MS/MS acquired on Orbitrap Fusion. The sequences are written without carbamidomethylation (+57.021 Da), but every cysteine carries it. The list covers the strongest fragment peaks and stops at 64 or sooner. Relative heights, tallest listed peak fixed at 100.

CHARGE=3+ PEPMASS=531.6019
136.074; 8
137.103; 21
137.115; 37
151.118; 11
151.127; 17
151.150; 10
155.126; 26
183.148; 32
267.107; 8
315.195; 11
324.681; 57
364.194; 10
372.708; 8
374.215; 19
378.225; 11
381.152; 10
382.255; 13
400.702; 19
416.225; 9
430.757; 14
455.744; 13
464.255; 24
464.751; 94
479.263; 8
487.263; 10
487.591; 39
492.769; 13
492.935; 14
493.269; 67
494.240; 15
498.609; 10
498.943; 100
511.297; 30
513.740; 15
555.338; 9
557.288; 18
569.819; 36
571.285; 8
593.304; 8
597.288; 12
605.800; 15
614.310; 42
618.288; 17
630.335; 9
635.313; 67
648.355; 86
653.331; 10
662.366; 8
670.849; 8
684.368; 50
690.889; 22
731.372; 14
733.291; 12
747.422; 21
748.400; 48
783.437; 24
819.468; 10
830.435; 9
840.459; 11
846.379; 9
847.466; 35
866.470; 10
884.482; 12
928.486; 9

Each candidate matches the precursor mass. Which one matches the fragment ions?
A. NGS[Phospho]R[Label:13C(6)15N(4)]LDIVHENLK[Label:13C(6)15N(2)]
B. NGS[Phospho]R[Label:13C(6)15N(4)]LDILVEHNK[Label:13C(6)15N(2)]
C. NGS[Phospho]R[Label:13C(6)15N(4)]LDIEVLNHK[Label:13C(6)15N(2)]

A

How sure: 99%
Fragment matches: y1 155.13 | y3 382.26 | y4 511.30 | y5 648.36 | y5++ 324.68 | y6 747.42 | y6++ 374.22 | y7++ 430.76 | b6 733.29 | b7 846.38 | y1-H2O 137.12 | y8-H2O++ 479.26 | y12-H3PO4++ 690.89 | y12-NH3++ 731.37 | b6-H3PO4 635.31 | b7-H3PO4 748.40 | b8-H3PO4 847.47 | b9-H3PO4++ 492.77 | b10-H3PO4++ 557.29 | b11-H3PO4++ 614.31 | b12-H3PO4++ 670.85 | parent-H3PO4+++ 498.94 | HE internal 267.11 | HEN internal 381.15 | HENL internal 494.24